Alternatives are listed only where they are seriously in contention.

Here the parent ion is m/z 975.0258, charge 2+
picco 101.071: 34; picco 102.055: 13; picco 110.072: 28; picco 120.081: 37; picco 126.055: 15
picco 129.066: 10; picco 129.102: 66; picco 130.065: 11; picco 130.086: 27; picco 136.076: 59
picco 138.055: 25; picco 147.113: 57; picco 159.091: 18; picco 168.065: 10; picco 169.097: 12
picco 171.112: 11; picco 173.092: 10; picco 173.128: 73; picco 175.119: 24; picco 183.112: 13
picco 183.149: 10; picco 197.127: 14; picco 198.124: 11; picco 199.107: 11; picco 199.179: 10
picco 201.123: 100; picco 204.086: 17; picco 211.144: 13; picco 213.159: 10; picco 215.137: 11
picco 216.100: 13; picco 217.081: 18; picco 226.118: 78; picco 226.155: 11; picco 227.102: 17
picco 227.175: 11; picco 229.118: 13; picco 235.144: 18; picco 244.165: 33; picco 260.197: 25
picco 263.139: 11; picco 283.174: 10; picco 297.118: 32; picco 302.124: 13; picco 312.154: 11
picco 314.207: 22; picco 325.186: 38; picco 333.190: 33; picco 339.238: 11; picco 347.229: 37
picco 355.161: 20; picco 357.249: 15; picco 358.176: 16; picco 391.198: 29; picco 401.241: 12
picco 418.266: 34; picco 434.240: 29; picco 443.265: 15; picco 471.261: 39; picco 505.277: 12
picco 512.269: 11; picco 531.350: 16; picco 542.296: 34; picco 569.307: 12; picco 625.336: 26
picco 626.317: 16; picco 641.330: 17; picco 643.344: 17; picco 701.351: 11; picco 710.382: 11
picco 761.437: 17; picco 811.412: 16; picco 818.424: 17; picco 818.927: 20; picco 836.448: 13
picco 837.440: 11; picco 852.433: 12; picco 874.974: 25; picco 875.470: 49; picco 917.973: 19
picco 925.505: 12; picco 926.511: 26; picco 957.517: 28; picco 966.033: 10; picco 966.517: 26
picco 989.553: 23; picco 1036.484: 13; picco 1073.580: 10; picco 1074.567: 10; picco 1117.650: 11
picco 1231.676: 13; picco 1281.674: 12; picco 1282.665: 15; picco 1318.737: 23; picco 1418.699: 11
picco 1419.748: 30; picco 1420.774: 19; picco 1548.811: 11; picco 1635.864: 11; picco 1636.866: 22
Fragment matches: 147.113 -> y(1) | 260.197 -> y(2) | 347.229 -> y(3) | 418.266 -> y(4) | 531.350 -> y(5) | 761.437 -> y(7) | 989.553 -> y(9) | 1117.650 -> y(10) | 1231.676 -> y(11) | 1318.737 -> y(12) | 1419.748 -> y(13) | 710.382 -> y(13)++ | 1548.811 -> y(14) | 1635.864 -> y(15) | 818.424 -> y(15)++ | 874.974 -> y(16)++ | 201.123 -> b(2) | 314.207 -> b(3) | 401.241 -> b(4) | 1073.580 -> b(10) | 1418.699 -> b(13) | 129.102 -> y(1)-H2O | 130.086 -> y(1)-NH3 | 183.112 -> b(2)-H2O | 512.269 -> b(5)-H2O | 701.351 -> b(13)-NH3++ | 173.128 -> a(2) | 966.033 -> parent-H2O++ | 966.517 -> parent-NH3++ | 102.055 -> imm E | 818.927 -> y(15)++ 13C | 875.470 -> y(16)++ 13C | 1636.866 -> y(15) 13C
Ranking: {"SIISETSNKIDTEIASLK": 0.99}
PTMs: none
Molecular formula: C83H145N21O32
Precursor error: +0.3 ppm
Share of listed intensity explained: 40%
Bond coverage: 15 of 17
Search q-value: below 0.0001
Source protein: Coiled-coil domain-containing protein 90B, mitochondrial (Ccdc90b, Q8C3X2)
Protein positions: 204-221
Precursor neutral mass: 1948.037 Da
Order not shown by the fragments: S1-I2, T12-E13

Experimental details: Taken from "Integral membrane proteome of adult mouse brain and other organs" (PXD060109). Taxonomy: Mus musculus. Recorded for this sample: genotype: wild type; material: lung; extract: integral membrane fraction (carbonate-extracted); time: adult. Digestion protease: trypsin.